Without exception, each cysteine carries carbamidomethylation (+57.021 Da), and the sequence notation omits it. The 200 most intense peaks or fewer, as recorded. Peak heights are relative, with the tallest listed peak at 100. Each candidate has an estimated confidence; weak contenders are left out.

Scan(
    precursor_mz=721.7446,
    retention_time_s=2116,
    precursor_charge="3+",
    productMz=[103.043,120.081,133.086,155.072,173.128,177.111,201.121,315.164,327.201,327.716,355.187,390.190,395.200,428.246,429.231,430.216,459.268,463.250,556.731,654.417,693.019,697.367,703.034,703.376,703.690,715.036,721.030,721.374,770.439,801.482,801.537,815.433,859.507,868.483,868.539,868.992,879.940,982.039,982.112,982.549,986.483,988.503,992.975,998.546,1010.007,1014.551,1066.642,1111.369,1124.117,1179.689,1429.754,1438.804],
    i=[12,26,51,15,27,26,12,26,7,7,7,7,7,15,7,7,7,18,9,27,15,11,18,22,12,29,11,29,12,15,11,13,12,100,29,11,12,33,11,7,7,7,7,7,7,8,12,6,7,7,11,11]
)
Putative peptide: TVNLPVTMQIDHGSLLLALK (fairly confident)
Molecular formula: C97H167N25O28S; Calculated monoisotopic mass: 2162.2133 Da; Precursor mass error: -0.6 ppm; Matched intensity: 36%; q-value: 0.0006; Observed mass: 2162.212 Da; Order not shown by the fragments: T1-V2, P5-V6, M8-Q9, D11-K20
Labelled peaks: 868.483 = y16++, 982.039 = y18++, 173.128 = a2, 315.164 = b3, 428.246 = b4, 770.439 = y14++, 1066.642 = y10, 201.121 = b2, 859.507 = y16-H2O++, 868.992 = y16++ 13C, 1438.804 = y13, 1179.689 = y11, 327.201 = int(VNL), 395.200 = int(HGSL), 982.549 = y18++ 13C

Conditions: Species of origin: Opisthorchis viverrini. Recorded for this sample: material: 120k extracellular vesicles from adult worm excretory/secretory products; medium: RPMI 1640 with 1% glucose; extract: intravesicular cargo proteins (sonication release); fraction: gel slice 4. Digestion: trypsin. What were the spectra measured on? TripleTOF 6600.